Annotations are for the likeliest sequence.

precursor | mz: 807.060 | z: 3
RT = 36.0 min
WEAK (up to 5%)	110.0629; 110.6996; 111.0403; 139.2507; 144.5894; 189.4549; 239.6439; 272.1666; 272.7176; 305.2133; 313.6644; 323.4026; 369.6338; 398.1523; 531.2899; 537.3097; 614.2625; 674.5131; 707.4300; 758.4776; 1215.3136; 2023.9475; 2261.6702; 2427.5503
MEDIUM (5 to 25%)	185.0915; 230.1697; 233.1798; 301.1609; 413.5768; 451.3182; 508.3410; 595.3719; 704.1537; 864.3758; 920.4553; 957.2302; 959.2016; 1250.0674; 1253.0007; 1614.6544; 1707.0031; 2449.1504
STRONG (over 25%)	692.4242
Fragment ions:
y1 +K[+304.2071]: 451.3182
y2 +G: 508.3410
y3 +S: 595.3719
y4 +P: 692.4242
b5: 920.4553
b11: 1614.6544
b12^2 +L: 864.3758
internal PS: 185.0915
whole tag: 305.2133
Interpretation: [+304.2071]-SRC[+57.0215]PDGSTC[+57.0215]C[+57.0215]ELPSGK[+304.2071] (90%)
Mods: a TMTpro tag on the N-terminus, carbamidomethylation on C3, carbamidomethylation on C9, carbamidomethylation on C10 and a TMTpro tag on K16
Explained intensity: 51%
Cleavages seen: 6 of 15
Protein match: Progranulin (GRN, P28799)
Neutral mass: 2418.158 Da

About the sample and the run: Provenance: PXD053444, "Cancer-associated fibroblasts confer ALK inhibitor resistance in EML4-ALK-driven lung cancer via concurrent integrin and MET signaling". Source species: Homo sapiens. Urea lysis, reduction/alkylation, Lys-C digestion, TMTpro 16-plex labelling, pooling, high-pH reversed-phase fractionation into 24 concatenated fractions; nanoLC C18 120-min gradient, Q Exactive HF-X, top-20 DDA. Sample details: run type: fraction series; extract: whole proteome (no phospho-enrichment); tmt channels: vehicle (DMSO) or ALK inhibitor (AL1), monoculture or coculture with fibroblasts, 4 replicates each; fraction: 11. The technique used to fragment the peptides was HCD.